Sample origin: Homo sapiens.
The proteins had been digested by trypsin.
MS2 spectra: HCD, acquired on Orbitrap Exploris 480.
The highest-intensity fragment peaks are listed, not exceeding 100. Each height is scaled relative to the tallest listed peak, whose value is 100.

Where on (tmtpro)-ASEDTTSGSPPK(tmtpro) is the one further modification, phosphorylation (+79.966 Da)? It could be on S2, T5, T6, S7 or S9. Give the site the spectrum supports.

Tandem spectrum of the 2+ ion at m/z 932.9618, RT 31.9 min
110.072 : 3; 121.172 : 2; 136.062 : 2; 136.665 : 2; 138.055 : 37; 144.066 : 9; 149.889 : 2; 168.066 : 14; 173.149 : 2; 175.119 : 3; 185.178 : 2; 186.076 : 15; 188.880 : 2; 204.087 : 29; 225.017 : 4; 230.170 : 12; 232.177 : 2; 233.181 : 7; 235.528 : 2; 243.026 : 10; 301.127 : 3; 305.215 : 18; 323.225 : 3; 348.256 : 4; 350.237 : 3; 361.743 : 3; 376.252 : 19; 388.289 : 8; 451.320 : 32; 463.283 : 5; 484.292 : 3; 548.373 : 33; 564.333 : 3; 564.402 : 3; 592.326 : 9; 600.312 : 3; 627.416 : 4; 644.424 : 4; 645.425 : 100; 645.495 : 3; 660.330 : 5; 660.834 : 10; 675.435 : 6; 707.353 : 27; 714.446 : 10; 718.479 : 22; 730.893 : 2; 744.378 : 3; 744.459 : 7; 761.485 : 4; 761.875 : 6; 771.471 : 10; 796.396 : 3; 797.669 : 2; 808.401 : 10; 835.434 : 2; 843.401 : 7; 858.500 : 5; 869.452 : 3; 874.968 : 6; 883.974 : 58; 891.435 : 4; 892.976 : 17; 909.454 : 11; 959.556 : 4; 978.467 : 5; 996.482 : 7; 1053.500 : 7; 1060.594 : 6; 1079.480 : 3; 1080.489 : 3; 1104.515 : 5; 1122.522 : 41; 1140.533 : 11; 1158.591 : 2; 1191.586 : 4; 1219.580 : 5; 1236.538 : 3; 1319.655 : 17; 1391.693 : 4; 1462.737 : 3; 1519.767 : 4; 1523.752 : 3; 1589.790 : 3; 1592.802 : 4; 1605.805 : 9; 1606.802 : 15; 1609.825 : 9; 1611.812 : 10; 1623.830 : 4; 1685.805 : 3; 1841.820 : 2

The modification is located at S9, i.e. (tmtpro)-ASEDTTSGS(ph)PPK(tmtpro). The site that agrees with y5 at 869.452, b7 at 996.482 and b8 at 1053.500 is S9 and not S7. Judged by b6 at 909.454, b7 at 996.482 and b8 at 1053.500, the fit is to S9 and not to T6. Checked against b5 at 808.401, b6 at 909.454 and b7 at 996.482: S9 fits, no fit for T5.

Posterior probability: 0.99
Peak labels: 305.215 [intact tag] | 348.256 [a1] | 376.252 [b1] | 451.320 [y1] | 463.283 [b2] | 548.373 [y2] | 564.333 [a3] | 592.326 [b3] | 627.416 [y3-H2O] | 645.425 [y3] | 707.353 [b4] | 714.446 [y4-H3PO4] | 771.471 [y5-H3PO4] | 808.401 [b5] | 858.500 [y6-H3PO4] | 869.452 [y5] | 883.974 [p-H3PO4^2+] | 891.435 [b6-H2O] | 909.454 [b6] | 959.556 [y7-H3PO4] | 978.467 [b7-H2O] | 996.482 [b7] | 1053.500 [b8] | 1060.594 [y8-H3PO4] | 1122.522 [b9-H3PO4] | 1219.580 [b10-H3PO4] | 1391.693 [y11-H3PO4]